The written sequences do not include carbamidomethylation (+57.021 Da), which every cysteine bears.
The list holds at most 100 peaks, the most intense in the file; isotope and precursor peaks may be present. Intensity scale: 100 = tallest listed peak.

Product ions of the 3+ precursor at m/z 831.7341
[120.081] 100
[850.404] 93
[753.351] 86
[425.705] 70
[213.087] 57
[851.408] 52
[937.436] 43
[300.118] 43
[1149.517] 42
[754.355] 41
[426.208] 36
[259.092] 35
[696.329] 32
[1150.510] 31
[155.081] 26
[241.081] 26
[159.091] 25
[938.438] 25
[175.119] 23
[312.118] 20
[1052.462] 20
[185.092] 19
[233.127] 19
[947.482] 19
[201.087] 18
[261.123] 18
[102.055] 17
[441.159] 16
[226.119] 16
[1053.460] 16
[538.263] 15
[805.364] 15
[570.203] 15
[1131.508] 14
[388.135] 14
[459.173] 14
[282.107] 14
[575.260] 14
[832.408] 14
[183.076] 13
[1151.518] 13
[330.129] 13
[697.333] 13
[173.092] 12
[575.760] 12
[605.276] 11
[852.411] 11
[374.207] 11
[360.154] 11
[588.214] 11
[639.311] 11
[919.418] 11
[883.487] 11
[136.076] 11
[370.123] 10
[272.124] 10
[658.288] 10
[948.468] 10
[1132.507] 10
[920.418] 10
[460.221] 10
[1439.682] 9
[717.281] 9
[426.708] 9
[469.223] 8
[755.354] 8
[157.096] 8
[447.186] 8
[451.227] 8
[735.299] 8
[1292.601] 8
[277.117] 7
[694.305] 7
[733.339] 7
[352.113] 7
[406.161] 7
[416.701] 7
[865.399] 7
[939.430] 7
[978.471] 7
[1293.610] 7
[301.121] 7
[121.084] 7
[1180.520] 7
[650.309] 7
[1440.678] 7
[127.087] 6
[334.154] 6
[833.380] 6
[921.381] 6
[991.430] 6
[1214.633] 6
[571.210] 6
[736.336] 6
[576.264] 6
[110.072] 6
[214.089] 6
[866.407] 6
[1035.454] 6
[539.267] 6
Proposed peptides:
#1 HGSYNVFWSSNPGLPQLTDM[+15.9949]VK: 0.60
Observed mass: 2492.180 Da
Assigned peaks:
m/z 110.072: immonium H
m/z 120.081: immonium F
m/z 121.084: immonium F iso1
m/z 136.076: immonium Y
m/z 159.091: immonium W
m/z 658.288: b6
m/z 805.364: b7
m/z 883.487: y8-CH4SO
m/z 947.482: y8
m/z 991.430: b8
m/z 1214.633: y11
Probable second peptide in the scan: EAEEEFWQNQHPQPYIFPDSPGGTSFER/4 at m/z 831.37, with y1 175.119, b2 201.087, b3 330.129, y3 451.227, b4 459.173, y4 538.263, b5 588.214, y5 639.311, y6 696.329, y7 753.351, y8 850.404, y9 937.436, y10 1052.462, y11 1149.517

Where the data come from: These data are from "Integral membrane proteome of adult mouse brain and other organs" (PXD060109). The sample was sourced from Mus musculus. Experimental condition: genotype: wild type; material: spleen; extract: integral membrane fraction (carbonate-extracted); time: adult. Cleaved with trypsin.